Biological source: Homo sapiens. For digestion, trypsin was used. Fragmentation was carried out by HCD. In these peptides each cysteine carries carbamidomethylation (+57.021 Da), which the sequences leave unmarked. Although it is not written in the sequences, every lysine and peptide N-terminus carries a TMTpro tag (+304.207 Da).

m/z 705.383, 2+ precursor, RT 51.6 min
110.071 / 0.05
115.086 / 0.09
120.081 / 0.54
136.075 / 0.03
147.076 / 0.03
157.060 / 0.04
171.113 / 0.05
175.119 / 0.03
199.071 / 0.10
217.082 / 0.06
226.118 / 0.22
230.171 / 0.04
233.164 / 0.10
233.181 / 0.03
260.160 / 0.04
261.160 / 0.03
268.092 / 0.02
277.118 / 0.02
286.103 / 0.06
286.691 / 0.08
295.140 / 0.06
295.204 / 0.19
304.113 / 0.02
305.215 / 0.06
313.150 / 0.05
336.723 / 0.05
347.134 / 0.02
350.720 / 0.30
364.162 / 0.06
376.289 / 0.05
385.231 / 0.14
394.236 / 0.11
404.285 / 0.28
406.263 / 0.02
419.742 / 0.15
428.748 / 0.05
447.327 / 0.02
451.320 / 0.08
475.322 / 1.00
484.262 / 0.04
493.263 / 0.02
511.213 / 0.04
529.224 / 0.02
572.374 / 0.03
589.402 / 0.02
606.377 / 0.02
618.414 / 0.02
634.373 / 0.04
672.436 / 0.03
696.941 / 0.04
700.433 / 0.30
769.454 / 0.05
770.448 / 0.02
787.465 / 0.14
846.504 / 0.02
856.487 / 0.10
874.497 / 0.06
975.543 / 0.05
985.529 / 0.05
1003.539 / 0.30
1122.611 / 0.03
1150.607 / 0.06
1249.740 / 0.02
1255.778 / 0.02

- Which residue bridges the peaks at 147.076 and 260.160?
  Observed difference: 113.084. Matching residue: leucine or isoleucine (L/I). Residue mass: 113.084.

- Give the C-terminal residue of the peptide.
  Alanine, A.

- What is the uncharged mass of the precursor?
  1408.751 Da, the result of (m/z minus 1.00728) times 2.

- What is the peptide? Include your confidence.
  VAPQSSEFIGA
Probability: 99%
Alternatives: nothing close

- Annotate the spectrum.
  475.322 b2, 120.081 immonium F, 700.433 b4, 1003.539 b7, 404.285 b1, 226.118 internal PQ, 787.465 b5, 199.071 internal SE-H2O, 856.487 b6-H2O, 233.164 internal FI-CO, 217.082 internal SE, 874.497 b6, 286.103 internal SSE-H2O, 1150.607 b8, 295.140 internal PQS-H2O, 305.215 intact tag, 975.543 a7, 769.454 b5-H2O, 985.529 b7-H2O, 376.289 a1, 313.150 internal PQS, 171.113 internal IG, 260.160 y3, 147.076 y2, 261.160 internal FI, 1122.611 a8, 572.374 b3, 672.436 a4, 277.118 internal EF, 846.504 a6, 304.113 internal SSE, 529.224 internal PQSSE, 447.327 a2

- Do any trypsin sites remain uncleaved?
  None.

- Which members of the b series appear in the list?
  b1, b2, b3, b4, b5, b6, b7 and b8.

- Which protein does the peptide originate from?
  Epidermal growth factor receptor (EGFR, P00533), residues 1200 to 1210.

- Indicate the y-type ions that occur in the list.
  y2 and y3.